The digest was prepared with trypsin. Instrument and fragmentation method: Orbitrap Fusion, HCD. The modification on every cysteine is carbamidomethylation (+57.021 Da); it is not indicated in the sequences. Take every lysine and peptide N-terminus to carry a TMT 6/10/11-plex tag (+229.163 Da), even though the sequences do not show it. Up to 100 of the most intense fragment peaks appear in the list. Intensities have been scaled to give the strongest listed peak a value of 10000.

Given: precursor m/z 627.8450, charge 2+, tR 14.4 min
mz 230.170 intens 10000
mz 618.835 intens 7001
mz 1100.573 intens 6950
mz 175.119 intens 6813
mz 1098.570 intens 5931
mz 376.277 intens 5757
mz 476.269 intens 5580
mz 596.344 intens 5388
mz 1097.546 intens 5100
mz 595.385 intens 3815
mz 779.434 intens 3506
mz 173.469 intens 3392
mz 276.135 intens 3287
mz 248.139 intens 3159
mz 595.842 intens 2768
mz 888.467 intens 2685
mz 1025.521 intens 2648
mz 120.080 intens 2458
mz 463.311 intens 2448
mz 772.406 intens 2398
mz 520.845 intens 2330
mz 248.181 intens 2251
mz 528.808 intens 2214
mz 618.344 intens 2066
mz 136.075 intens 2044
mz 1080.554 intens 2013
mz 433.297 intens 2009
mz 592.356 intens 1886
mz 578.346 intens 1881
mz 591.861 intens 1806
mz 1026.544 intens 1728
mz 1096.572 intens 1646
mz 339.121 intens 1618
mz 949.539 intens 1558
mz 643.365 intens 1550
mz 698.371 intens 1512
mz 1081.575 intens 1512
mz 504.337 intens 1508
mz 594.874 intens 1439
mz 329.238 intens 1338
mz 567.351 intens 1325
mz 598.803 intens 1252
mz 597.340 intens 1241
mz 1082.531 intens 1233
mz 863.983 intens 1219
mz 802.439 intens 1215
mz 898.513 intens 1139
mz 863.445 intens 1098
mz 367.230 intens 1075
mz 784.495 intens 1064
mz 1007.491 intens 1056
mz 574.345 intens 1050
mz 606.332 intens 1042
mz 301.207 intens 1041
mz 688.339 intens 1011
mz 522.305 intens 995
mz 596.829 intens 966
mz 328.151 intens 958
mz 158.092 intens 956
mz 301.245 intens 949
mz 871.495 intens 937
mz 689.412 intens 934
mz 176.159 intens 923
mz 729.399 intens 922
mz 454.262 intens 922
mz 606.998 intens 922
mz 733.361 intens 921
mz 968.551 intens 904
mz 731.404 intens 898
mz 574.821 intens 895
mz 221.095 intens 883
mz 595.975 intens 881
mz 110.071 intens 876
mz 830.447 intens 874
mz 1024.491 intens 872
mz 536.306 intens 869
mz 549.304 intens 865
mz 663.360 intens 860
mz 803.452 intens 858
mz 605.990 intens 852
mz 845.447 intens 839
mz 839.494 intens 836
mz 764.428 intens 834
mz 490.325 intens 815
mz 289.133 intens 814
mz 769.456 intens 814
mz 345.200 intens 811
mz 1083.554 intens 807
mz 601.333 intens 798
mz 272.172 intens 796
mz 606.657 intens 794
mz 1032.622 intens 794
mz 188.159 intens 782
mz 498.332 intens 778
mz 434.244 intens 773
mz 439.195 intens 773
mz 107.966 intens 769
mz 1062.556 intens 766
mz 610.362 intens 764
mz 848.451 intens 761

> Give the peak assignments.
175.119 y1; 476.269 y4; 688.339 y6; 888.467 y8; 367.230 b1; 454.262 b2; 567.351 b3; 779.434 b5; 949.539 b7; 1080.554 b8; 158.092 y1-NH3; 289.133 y2-NH3; 1062.556 b8-H2O; 618.835 precursor-H2O 2+; 110.071 Imm-H; 230.170 whole tag

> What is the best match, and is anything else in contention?
HSLPDGIMR (98%)